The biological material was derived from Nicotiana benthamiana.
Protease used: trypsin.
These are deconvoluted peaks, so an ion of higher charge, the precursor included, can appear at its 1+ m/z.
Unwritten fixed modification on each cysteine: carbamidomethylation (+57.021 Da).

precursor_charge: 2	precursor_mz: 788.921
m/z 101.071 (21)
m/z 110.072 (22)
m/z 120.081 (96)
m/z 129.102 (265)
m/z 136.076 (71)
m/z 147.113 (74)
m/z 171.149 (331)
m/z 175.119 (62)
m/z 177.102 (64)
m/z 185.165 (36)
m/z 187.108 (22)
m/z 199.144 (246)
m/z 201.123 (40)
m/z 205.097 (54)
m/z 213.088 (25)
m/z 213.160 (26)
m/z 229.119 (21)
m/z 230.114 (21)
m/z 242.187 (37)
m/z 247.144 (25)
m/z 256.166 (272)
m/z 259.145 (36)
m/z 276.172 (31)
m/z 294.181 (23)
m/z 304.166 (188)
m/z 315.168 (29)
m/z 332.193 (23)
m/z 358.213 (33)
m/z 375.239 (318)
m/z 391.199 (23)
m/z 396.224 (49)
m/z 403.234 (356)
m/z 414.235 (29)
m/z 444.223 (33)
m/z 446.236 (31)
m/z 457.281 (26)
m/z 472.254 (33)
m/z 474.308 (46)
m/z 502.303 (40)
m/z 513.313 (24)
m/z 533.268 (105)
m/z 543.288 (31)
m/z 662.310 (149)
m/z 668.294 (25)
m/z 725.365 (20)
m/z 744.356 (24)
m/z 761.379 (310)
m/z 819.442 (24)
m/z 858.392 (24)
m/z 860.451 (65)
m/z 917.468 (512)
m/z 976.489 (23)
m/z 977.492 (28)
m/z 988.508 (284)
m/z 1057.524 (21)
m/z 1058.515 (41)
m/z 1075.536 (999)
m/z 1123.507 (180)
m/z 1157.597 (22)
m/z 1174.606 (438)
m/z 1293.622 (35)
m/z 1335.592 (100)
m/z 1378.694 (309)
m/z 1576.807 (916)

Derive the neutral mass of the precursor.
1575.827 Da, calculated as (m/z − 1.00728) × 2.

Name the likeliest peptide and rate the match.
{"VVGFVSAGVVESNGQK": "99%"}

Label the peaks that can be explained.
immonium Q 101.071
immonium F 120.081
y1-H2O 129.102
y1 147.113
a2 171.149
internal GF-CO 177.102
internal VS 187.108
b2 199.144
internal VE-CO 201.123
internal GF 205.097
internal VE 229.119
internal FV 247.144
b3 256.166
internal VGF 304.166
y3-NH3 315.168
y3 332.193
a4 375.239
internal GFVS 391.199
b4 403.234
y4 446.236
a5 474.308
b5 502.303
y5 533.268
y6 662.310
y7-NH3 744.356
y7 761.379
y8 860.451
y9 917.468
y10 988.508
y11-H2O 1057.524
y11-NH3 1058.515
y11 1075.536
y12 1174.606
y14 1378.694

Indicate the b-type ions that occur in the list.
b2, b3, b4 and b5.

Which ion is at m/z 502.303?
The signal at m/z 502.303 corresponds to b5, namely the first 5 residues (VVGFV), charge 1+.

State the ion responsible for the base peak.
The peak at m/z 1075.536 is the ion y11, which here means the last 11 residues (SAGVVESNGQK), charge 1+.

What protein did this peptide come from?
Pre-mRNA-splicing factor SYF1 (LOC104248341, A0A1U7YLM7, Nicotiana sylvestris), residues 824 to 839 (other genes whose proteins hold it: 2).